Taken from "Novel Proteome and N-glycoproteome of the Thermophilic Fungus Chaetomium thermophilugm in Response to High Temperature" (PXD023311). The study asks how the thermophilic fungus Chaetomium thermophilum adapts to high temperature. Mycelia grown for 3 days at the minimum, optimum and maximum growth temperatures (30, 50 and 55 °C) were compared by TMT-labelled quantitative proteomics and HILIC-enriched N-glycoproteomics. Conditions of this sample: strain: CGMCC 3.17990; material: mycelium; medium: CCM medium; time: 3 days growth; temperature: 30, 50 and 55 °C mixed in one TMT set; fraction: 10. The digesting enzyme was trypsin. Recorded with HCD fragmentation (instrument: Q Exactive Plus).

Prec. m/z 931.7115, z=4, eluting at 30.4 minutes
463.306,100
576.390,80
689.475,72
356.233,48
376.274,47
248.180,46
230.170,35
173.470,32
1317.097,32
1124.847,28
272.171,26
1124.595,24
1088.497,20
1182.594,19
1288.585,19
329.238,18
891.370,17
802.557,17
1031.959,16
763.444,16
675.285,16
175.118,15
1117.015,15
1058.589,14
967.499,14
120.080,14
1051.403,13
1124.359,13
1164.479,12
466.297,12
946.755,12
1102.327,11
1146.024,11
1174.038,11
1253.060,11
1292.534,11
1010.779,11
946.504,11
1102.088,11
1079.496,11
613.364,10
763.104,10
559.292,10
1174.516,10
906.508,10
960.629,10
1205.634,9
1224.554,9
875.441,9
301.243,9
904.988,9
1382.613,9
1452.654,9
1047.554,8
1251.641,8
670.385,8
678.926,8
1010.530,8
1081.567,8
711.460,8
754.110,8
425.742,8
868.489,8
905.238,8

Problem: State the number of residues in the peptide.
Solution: Residues: 32.

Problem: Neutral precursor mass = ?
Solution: The m/z less the proton mass (1.00728), all multiplied by 4, is 3722.817 Da.

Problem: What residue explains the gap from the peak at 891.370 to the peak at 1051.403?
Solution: The distance between the peaks is 160.033, which fits the residue mass of cysteine (C) with carbamidomethylation, 160.031.

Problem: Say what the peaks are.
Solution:
376.274: y(1) +K[TMT6plex]
463.306: y(2) +S
576.390: y(3) +I
689.475: y(4) +L
802.557: y(5) +L
960.629: y(7) +GT
559.292: b(3) +[TMT6plex]-EAE
891.370: b(6) +GC[Carbamidomethyl]D
1051.403: b(7) +C[Carbamidomethyl]
1164.479: b(8) +L
1292.534: b(9) +Q
1031.959: b(16)^2
1088.497: b(17)^2 +L
1117.015: b(18)^2 +G
1174.038: b(20)^2 +GG
1224.554: b(21)^2 +T
1253.060: b(22)^2 +G
1288.585: b(23)^2 +A
1317.097: b(24)^2 +G
1382.613: b(25)^2 +M
1079.496: b(17)-H2O^2
1452.654: b(27)-H2O^2
120.080: imm F
230.170: intact tag

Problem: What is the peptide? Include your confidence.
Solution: [TMT6plex]-EAEGC[Carbamidomethyl]DC[Carbamidomethyl]LQGFQITHSLGGGTGAGMGTLLISK[TMT6plex] [90%]

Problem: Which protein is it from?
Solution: Tubulin beta chain (CTHT_0041050, G0SA54, Chaetomium thermophilum), residues 123 to 154.